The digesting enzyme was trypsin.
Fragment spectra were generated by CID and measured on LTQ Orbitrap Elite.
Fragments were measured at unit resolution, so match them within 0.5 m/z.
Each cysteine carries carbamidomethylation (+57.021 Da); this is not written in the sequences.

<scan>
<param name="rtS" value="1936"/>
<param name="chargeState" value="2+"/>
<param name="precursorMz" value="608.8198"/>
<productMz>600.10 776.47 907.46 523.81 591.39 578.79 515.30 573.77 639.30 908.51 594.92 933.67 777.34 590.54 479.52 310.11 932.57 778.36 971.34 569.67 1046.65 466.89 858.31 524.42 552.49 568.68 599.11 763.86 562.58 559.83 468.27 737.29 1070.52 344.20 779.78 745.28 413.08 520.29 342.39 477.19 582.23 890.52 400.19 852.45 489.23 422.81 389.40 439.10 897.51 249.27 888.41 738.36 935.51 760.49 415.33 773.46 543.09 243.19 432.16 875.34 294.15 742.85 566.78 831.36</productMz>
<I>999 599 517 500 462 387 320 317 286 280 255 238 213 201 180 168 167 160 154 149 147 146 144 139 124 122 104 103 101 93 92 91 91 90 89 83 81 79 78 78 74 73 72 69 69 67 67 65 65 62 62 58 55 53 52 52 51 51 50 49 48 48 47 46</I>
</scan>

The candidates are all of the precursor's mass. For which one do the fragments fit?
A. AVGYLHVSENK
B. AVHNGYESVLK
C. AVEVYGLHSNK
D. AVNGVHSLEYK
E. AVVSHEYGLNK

AVNGVHSLEYK, candidate D. Matched b and y fragment ions: 5 for A, 7 for B, 5 for C, 17 for D and 4 for E.

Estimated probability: 0.99
Fragment ions: 600.10 (prec-H2O++), 776.47 (y6), 907.46 (b9), 523.81 (y9++), 573.77 (y10++), 639.30 (y5), 908.51 (b9 iso1), 777.34 (y6 iso1), 310.11 (y2), 932.57 (y8), 1046.65 (y9), 466.89 (y8++), 552.49 (y4), 1070.52 (b10), 342.39 (b4), 890.52 (b9-NH3), 439.10 (y3), 760.49 (b8-H2O)